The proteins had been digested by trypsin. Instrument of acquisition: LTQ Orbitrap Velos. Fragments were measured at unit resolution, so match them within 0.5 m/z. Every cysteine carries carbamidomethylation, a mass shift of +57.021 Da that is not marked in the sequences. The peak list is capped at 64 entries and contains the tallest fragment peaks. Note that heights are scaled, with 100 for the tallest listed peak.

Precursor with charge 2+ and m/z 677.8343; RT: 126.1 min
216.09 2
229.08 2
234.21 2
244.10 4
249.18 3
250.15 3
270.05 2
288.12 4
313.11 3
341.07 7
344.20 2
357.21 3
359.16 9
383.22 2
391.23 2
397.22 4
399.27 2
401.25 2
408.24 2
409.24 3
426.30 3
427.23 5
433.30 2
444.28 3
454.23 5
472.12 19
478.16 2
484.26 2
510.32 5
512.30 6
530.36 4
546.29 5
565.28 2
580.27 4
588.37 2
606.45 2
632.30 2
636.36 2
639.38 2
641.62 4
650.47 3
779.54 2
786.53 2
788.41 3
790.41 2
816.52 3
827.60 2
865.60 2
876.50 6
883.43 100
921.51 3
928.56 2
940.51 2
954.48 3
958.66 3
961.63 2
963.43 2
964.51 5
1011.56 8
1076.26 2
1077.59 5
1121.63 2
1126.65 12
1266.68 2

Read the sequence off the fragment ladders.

Precursor (2+) at m/z 677.8343: neutral mass 1353.654 Da.

The y series goes from the C-terminus, and its starting value is water plus a proton (19.018):
y2 234.21: +215.19 = a gap consistent with K/Q + S, or N + T
y3 397.22: +163.01 = Y
y4 510.32: +113.10 = L/I
y5 639.38: +129.06 = E
y6 786.53: +147.15 = F
y7 883.43: +96.90 = P
y8 954.48: +71.05 = A
y9 1011.56: +57.08 = G
y10 1126.65: +115.09 = D
Spacing between the final y ion and MH+: 228.01 = a gap consistent with D + L/I, or E + V, or M + P, or N + N

Stepping through the b ions from the N-terminus, beginning from a proton (1.007):
b2 229.08: +228.07 = a gap consistent with D + L/I, or E + V, or M + P, or N + N
b3 344.20: +115.12 = D
b ion 472.12: +127.92 = a gap consistent with K/Q, or A + G
b ion 1121.63: +649.51 = a gap that this step does not resolve
From the end of the b ladder to the whole peptide (MH+, less water): 215.02 = a gap consistent with K/Q + S, or N + T

So far the sequence reads [gap 228.07]DGAPFELY[gap 215.19], with masses in place of the unread parts. I and L are not distinguished.

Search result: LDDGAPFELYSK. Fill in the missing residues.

LD accounts for the 228.07 gap (calc. 228.111).
SK accounts for the 215.19 gap (calc. 215.127).
The peptide's calculated mass is 1353.645 Da.

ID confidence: 0.99
What each peak is: 234.21 y2+; 397.22 y3+; 510.32 y4+; 639.38 y5+; 786.53 y6+; 883.43 y7+; 954.48 y8+; 1011.56 y9+; 1126.65 y10+; 229.08 b2+; 344.20 b3+; 472.12 b5+; 1121.63 b10+; 216.09 y2-H2O+; 454.23 b5-H2O+; 444.28 a5+